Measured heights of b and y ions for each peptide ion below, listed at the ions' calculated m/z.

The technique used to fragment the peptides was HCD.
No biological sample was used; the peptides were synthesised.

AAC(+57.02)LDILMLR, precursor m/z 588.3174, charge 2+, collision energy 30
[143.081, 11] (b_2); [175.119, 9] (y_1); [288.203, 8] (y_2); [303.112, 38] (b_3); [416.196, 2] (b_4); [419.243, 20] (y_3)
[517.280, 13] (y_8^2+); [531.223, 6] (b_5); [532.328, 34] (y_4); [552.799, 1] (y_9^2+); [644.307, 1] (b_6); [645.412, 33] (y_5)
[757.391, 1] (b_7); [760.439, 100] (y_6); [873.523, 67] (y_7); [1033.553, 31] (y_8)

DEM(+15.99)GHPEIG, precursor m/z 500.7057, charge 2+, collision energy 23
[189.123, 48] (y_2); [245.077, 59] (b_2); [342.126, 4] (b_6^2+); [378.671, 12] (y_7^2+); [392.112, 19] (b_3); [406.648, 66] (b_7^2+)
[415.219, 36] (y_4); [443.192, 13] (y_8^2+); [463.190, 96] (b_8^2+); [552.278, 4] (y_5); [586.193, 25] (b_5); [609.299, 40] (y_6)
[756.334, 71] (y_7); [812.288, 100] (b_7); [925.372, 5] (b_8)

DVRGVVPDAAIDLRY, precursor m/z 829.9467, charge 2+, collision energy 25
[215.103, 1] (b_2); [338.182, 1] (y_2); [371.204, 4] (b_3); [428.225, 1] (b_4); [451.266, 69] (y_3); [455.243, 1] (b_9^2+)
[490.762, 1] (b_10^2+); [527.294, 1] (b_5); [566.293, 1] (y_4); [626.362, 3] (b_6); [722.899, 2] (y_13^2+); [723.415, 2] (b_7)
[739.410, 7] (b_14^2+); [750.414, 1] (y_6); [772.433, 100] (y_14^2+); [821.452, 26] (y_7); [838.442, 16] (b_8); [909.479, 1] (b_9)
[980.516, 1] (b_10); [1033.531, 4] (y_9); [1093.600, 3] (b_11); [1132.600, 1] (y_10); [1208.627, 25] (b_12)